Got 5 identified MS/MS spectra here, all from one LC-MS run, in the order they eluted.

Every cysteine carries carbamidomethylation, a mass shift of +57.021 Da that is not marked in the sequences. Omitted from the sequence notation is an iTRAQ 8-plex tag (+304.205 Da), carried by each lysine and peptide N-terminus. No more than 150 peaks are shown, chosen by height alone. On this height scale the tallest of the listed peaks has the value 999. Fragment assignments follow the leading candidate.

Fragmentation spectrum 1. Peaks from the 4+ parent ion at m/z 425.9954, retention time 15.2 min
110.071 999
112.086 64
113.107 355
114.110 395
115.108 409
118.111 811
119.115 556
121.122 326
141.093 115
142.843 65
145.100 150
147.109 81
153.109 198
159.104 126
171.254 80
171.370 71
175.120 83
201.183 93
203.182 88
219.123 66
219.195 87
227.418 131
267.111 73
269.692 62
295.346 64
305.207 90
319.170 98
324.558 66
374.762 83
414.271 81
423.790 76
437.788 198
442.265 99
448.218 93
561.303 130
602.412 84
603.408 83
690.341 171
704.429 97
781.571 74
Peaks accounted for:
y1: 175.120
y3: 319.170
y4: 448.218
y5: 561.303
y6: 690.341
b1: 442.265
b2 2+: 437.788
a1: 414.271
internal-HE: 267.111
imm H: 110.071
imm R-NH3: 112.086
reporter: 113.107
reporter: 114.110
reporter: 115.108
reporter: 118.111
reporter: 119.115
reporter: 121.122
Suggested sequence: HKHEIESGR, 0.99
Modified residues: only the fixed ones | Calculated monoisotopic mass: 1699.9579 Da | Intensity explained: 70%

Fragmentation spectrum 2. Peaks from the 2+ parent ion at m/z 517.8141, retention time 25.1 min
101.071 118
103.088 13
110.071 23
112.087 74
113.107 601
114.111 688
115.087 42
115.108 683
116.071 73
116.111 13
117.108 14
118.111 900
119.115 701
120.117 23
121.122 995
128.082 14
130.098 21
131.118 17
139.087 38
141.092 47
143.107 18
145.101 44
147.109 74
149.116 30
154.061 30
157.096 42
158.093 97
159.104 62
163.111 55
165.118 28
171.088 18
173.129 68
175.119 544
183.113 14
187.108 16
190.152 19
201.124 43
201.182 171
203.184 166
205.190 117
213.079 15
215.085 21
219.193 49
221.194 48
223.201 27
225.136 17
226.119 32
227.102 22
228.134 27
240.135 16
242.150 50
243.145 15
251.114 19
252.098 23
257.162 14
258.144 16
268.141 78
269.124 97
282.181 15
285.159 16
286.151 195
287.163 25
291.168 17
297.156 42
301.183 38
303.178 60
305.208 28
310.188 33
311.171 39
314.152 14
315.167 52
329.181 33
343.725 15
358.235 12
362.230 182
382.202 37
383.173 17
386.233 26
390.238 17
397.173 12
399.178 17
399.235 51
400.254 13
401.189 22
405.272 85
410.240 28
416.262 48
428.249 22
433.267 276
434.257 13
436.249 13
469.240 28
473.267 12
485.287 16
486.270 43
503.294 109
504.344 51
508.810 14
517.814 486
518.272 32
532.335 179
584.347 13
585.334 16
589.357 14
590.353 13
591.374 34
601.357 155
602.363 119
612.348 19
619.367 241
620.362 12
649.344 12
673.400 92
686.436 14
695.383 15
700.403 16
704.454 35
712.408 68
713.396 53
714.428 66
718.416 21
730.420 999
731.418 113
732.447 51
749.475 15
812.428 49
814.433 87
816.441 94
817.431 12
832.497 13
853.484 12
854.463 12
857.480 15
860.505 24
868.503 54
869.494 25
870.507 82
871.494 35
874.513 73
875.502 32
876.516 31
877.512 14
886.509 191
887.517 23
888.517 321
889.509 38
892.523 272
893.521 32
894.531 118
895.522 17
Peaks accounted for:
y1: 175.119
y2: 303.178
y3: 416.262
y4: 503.294
y6: 673.400
b1: 362.230
b2: 433.267
b3: 532.335
b4: 619.367
b5: 732.447
b6: 860.505
y1-NH3: 158.093
y2-NH3: 286.151
y3-NH3: 399.235
y4-H2O: 485.287
y4-NH3: 486.270
y4-H2O 2+: 243.145
y5-H2O: 584.347
y5-NH3: 585.334
b4-H2O: 601.357
b5-H2O: 714.428
a2: 405.272
a3: 504.344
a4: 591.374
a5: 704.454
parent-H2O 2+: 508.810
parent 2+: 517.814
internal-AVS-H2O: 240.135
internal-AVS: 258.144
internal-SLQ-H2O: 311.171
internal-SLQ: 329.181
internal-VSLQ: 428.249
imm Q: 101.071
imm R-NH3: 112.087
intact tag: 305.208
reporter: 113.107
reporter: 114.111
reporter: 115.108
reporter: 116.111
reporter: 117.108
reporter: 118.111
reporter: 119.115
reporter: 120.117
reporter: 121.122
b4-H2O M+1: 602.363
Suggested sequence: GAVSLQR, 0.98
Modified residues: only the fixed ones | Calculated monoisotopic mass: 1033.6187 Da | Intensity explained: 60%

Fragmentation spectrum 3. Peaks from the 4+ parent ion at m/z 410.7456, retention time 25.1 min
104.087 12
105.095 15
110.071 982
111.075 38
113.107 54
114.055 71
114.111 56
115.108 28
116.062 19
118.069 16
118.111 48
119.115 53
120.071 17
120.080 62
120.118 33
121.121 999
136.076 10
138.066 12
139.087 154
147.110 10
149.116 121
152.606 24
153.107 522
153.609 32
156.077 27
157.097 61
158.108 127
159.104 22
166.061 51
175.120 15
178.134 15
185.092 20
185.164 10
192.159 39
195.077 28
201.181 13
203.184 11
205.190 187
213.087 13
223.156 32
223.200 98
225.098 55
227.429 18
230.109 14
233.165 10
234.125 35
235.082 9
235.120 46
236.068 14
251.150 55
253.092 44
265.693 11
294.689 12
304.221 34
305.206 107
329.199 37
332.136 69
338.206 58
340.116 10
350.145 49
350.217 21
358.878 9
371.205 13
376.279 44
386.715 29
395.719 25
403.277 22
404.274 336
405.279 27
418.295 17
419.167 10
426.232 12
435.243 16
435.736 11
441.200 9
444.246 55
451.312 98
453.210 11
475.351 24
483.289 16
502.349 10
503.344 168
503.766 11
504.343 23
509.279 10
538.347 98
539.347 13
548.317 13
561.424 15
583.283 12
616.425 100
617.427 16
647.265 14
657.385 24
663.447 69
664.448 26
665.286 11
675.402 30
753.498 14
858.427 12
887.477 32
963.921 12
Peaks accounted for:
y1: 451.312
y2: 538.347
y3: 675.402
y3 2+: 338.206
y4 2+: 395.719
y5: 887.477
y5 2+: 444.246
b1: 404.274
b2: 503.344
b3: 616.425
b4: 753.498
b6 2+: 483.289
y3-H2O: 657.385
y3-H2O 2+: 329.199
y4-H2O 2+: 386.715
y5-H2O 2+: 435.243
y5-NH3 2+: 435.736
y6-H2O 2+: 503.766
a1: 376.279
a2: 475.351
internal-PD-CO: 185.092
internal-PD: 213.087
internal-LH-CO: 223.156
internal-HS: 225.098
internal-LH: 251.150
internal-DH: 253.092
internal-HPD: 350.145
internal-VLH: 350.217
imm H: 110.071
reporter: 113.107
reporter: 114.111
reporter: 115.108
reporter: 118.111
reporter: 119.115
reporter: 120.118
reporter: 121.121
imm H M+1: 111.075
b1 M+1: 405.279
b2 M+1: 504.343
y2 M+1: 539.347
b3 M+1: 617.427
Suggested sequence: VVLHPDHSK, 0.99
Modified residues: only the fixed ones | Calculated monoisotopic mass: 1638.9667 Da | Intensity explained: 61%

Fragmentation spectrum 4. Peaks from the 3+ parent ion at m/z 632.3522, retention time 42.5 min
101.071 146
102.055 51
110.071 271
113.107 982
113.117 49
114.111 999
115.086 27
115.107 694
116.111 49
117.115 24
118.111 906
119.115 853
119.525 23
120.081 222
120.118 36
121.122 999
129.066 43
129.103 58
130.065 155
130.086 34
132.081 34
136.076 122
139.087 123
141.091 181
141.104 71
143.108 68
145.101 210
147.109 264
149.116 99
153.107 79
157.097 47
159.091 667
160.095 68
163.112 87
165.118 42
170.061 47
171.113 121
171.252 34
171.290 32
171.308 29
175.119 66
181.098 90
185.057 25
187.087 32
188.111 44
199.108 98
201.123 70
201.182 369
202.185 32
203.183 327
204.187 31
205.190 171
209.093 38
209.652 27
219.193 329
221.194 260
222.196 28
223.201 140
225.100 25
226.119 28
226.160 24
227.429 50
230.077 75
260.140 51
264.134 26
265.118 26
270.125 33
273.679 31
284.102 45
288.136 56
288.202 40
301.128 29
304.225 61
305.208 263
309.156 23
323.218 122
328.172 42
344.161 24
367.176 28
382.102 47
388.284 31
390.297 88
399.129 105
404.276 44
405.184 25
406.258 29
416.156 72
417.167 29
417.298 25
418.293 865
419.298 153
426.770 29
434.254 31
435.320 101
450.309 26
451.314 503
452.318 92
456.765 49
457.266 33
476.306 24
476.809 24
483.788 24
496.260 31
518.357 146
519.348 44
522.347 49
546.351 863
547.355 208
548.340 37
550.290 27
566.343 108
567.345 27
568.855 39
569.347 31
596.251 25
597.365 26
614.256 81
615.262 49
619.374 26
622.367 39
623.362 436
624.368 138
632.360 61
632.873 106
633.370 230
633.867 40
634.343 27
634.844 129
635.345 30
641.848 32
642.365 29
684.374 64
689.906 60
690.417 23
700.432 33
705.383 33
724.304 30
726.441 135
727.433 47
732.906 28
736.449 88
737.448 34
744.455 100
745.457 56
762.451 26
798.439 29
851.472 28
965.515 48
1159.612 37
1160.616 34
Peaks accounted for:
y1: 451.314
y1 2+: 226.160
y2: 566.343
y3: 623.362
y4: 736.449
y5: 851.472
y6: 965.515
b1: 418.293
b2: 546.351
b4: 744.455
b7: 1159.612
y2-H2O: 548.340
b4-H2O: 726.441
b4-NH3: 727.433
a1: 390.297
a2: 518.357
internal-WND: 416.156
internal-PTWND: 614.256
imm Q: 101.071
imm W: 159.091
intact tag: 305.208
reporter: 113.107
reporter: 113.117
reporter: 114.111
reporter: 115.107
reporter: 116.111
reporter: 117.115
reporter: 118.111
reporter: 119.115
reporter: 120.118
reporter: 121.122
imm W M+1: 160.095
b1 M+1: 419.298
y1 M+1: 452.318
b2 M+1: 547.355
y2 M+1: 567.345
internal-PTWND M+1: 615.262
y3 M+1: 624.368
y4 M+1: 737.448
b4 M+1: 745.457
b7 M+1: 1160.616
Suggested sequence: LQPTWNDLGDK, 0.99
Modified residues: only the fixed ones | Calculated monoisotopic mass: 1894.0410 Da | Intensity explained: 60%

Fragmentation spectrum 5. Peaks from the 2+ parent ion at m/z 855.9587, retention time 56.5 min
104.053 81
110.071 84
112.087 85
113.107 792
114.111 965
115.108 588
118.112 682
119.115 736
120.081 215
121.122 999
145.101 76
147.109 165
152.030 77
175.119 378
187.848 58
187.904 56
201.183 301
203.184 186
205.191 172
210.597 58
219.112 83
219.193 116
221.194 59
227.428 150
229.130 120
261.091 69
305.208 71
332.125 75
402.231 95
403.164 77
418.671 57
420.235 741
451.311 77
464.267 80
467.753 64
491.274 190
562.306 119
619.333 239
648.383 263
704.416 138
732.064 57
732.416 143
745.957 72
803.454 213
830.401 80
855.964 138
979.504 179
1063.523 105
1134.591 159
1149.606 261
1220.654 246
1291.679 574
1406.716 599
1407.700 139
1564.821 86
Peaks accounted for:
y1: 175.119
y4: 464.267
y6: 648.383
y9: 979.504
y11: 1149.606
y12: 1220.654
y13: 1291.679
b1: 420.235
b2: 491.274
b3: 562.306
b4: 619.333
b5: 732.416
b6: 803.454
b8: 1063.523
b9: 1134.591
y2-NH3: 229.130
parent 2+: 855.964
internal-AF: 219.112
internal-ME: 261.091
internal-AME: 332.125
internal-AMEA: 403.164
imm M: 104.053
imm R-NH3: 112.087
reporter: 113.107
reporter: 114.111
reporter: 115.108
reporter: 118.112
reporter: 119.115
reporter: 121.122
Suggested sequence: DAAGIAMEAIAFAR, 0.99
Modified residues: only the fixed ones | Calculated monoisotopic mass: 1709.9077 Da | Intensity explained: 74%

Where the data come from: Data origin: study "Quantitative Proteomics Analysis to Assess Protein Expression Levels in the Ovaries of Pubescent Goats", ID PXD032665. Material from Capra hircus was analysed. Recorded for this sample: strain: Anhui white goat; material: ovary; itraq mix: prepubertal and pubertal ovaries. The proteins had been digested by trypsin. The instrument used was Q Exactive HF.